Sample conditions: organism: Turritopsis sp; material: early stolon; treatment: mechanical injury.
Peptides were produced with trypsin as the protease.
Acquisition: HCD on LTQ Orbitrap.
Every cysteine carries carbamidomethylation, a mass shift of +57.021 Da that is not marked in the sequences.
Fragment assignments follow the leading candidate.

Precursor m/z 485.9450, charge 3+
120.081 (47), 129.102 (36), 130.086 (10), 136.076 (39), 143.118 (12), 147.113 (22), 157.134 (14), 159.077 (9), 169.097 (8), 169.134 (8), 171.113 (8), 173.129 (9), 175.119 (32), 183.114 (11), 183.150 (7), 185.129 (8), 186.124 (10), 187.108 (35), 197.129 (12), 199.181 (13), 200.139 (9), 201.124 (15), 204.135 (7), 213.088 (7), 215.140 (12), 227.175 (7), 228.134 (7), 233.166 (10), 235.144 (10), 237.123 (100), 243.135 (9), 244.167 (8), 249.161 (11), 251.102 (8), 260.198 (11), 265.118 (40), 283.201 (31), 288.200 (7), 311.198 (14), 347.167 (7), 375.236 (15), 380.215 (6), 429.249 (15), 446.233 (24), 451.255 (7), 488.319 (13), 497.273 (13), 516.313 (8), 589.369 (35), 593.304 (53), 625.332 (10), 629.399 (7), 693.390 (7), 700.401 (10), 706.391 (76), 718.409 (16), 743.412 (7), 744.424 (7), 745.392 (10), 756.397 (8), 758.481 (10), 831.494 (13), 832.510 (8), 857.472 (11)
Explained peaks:
- y1, 175.119
- y2, 288.200
- y3, 375.236
- y4, 488.319
- y5, 589.369
- y6, 718.409
- y7, 831.494
- b2, 186.124
- b5, 497.273
- b6, 625.332
- y6-H2O, 700.401
- b2-NH3, 169.097
First choice: GKDPVQLETLSIR [99%]
Modifications: none
Chemical formula: C63H110N18O21
Mass error: +2.7 ppm
Share of listed intensity explained: 17%
Bonds covered: 9 of 12
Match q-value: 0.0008